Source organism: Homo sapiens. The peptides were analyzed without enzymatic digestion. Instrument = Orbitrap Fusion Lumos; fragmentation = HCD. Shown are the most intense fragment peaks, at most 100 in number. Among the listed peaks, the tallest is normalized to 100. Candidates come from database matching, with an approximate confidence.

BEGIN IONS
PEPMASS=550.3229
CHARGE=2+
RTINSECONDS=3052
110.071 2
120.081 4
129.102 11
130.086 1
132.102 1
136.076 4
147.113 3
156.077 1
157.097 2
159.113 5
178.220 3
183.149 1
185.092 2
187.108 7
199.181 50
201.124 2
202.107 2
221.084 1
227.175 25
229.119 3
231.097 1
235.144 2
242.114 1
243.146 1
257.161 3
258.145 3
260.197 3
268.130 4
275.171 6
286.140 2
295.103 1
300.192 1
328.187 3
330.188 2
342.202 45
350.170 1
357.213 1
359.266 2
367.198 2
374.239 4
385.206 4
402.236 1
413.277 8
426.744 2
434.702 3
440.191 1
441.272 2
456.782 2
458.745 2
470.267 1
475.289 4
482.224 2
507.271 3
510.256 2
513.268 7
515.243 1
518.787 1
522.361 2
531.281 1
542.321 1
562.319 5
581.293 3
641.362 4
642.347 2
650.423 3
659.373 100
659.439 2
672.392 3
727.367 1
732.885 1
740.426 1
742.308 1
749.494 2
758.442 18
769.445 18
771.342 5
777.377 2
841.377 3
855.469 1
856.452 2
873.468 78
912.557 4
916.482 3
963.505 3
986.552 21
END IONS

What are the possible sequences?
ILDVPSTVQK
Est. probability: 0.99

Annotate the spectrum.
y1-H2O: 129.102
y1-NH3: 130.086
y1: 147.113
int. PS-CO: 157.097
int. PS: 185.092
a2: 199.181
int. TV: 201.124
b2: 227.175
int. LD: 229.119
y2-H2O: 257.161
y2-NH3: 258.145
int. PST-H2O: 268.130
y2: 275.171
int. PST: 286.140
int. LDV: 328.187
y6++: 330.188
b3: 342.202
y3-NH3: 357.213
y3: 374.239
int. VPST: 385.206
a4: 413.277
b4: 441.272
y4: 475.289
int. PSTVQ: 513.268
y5: 562.319
y6-H2O: 641.362
y6-NH3: 642.347
y6: 659.373
y7-H2O: 740.426
y7: 758.442
y8: 873.468
y9: 986.552

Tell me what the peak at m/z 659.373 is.
Peak m/z 659.373 -> y6: the last 6 residues (PSTVQK), charge 1+.

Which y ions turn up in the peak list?
y1, y2, y3, y4, y5, y6, y7, y8 and y9.

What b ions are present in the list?
b2, b3 and b4.

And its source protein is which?
Fibronectin (FN1, P02751), residues 2101 to 2110.